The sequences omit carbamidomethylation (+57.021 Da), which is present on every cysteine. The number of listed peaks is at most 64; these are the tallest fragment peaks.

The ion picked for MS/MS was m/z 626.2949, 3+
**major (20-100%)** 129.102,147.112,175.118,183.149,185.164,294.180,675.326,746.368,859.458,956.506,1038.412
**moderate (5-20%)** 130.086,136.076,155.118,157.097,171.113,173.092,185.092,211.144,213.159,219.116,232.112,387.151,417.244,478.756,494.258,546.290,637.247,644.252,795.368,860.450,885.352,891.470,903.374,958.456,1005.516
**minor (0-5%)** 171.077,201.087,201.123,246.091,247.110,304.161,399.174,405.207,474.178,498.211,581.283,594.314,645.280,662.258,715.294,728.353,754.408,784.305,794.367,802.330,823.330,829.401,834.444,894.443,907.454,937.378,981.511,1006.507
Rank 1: SPSDSSTASTPIAEQ[+0.9840]IER, probability 0.99
Theoretical neutral mass: 1875.8698 Da
Cleavages seen: 12 of 17
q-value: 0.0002
Taxon: Mus musculus
Order not fixed by the main ion series: S1-P2, S3-D4, S6-T7, A8-T10
Peak labels: y1+ 175.12, y2+ 304.16, y3+ 417.24, y4+ 546.29, y5+ 675.33, y6+ 746.37, y7+ 859.46, y8+ 956.51, y8++ 478.76, b2+ 185.09, b4+ 387.15, b5+ 474.18, b7+ 662.26, y6-H2O+ 728.35, b7-H2O+ 644.25, b8-H2O+ 715.29, b9-H2O+ 802.33, b10-H2O+ 903.37, a2+ 157.10, int TA 173.09, int PI-CO 183.15, int AE 201.09, int PI 211.14

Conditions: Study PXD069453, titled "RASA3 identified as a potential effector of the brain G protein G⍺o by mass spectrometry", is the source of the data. The sample derives from Mus musculus. Conditions of this sample: material: whole brain lysate immunoprecipitate; treatment: control IgG IP; extract: gel plug in-gel tryptic digest. Proteins were digested with trypsin. Tandem mass spectra were obtained on Q Exactive Plus by means of HCD fragmentation.